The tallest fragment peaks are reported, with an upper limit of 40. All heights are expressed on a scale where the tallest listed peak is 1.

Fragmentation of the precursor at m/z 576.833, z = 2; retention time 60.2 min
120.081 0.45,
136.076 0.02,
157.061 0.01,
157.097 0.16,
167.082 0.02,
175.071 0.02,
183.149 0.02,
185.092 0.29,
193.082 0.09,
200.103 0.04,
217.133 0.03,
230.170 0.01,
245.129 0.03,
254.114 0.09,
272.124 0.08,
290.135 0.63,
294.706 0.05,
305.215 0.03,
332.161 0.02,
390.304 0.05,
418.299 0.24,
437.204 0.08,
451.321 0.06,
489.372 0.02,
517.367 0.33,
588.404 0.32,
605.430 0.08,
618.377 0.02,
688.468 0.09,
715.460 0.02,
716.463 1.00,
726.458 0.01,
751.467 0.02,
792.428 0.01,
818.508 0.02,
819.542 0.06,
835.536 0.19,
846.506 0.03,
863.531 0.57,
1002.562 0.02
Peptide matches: {"(tmtpro)-LVAQFPSS": "high"}
Molecular formula: C47[13C]7H86N10[15N]2O15 | Bonds covered: 6 of 7 | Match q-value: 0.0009 | From protein: Cleavage stimulation factor subunit 3 (Cstf3, Q99LI7) | Residues: 57-64 | Taxon: Mus musculus | Observed mass: 1151.651 Da | Specificity: one end was not made by the enzyme | Residues whose order the peaks leave open: none
Peak identities:
120.081,imm F
157.097,internal-PS-CO
167.082,internal-PS-H2O
175.071,y2-H2O
185.092,internal-PS
193.082,y2
200.103,internal-AQ
217.133,internal-FP-CO
245.129,internal-FP
272.124,y3-H2O
290.135,y3
305.215,cleaved tag
332.161,internal-FPS
390.304,a1
418.299,b1
437.204,y4
489.372,a2
517.367,b2
588.404,b3
688.468,a4
716.463,b4
835.536,a5
846.506,b5-NH3
863.531,b5

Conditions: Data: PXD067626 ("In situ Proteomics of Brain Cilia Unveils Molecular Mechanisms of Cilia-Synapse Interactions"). The sample was obtained from Mus musculus. Recorded for this sample: extract: streptavidin-enriched biotinylated proteins; fraction: fraction 7. Digestion enzyme: trypsin. Fragmentation type: HCD.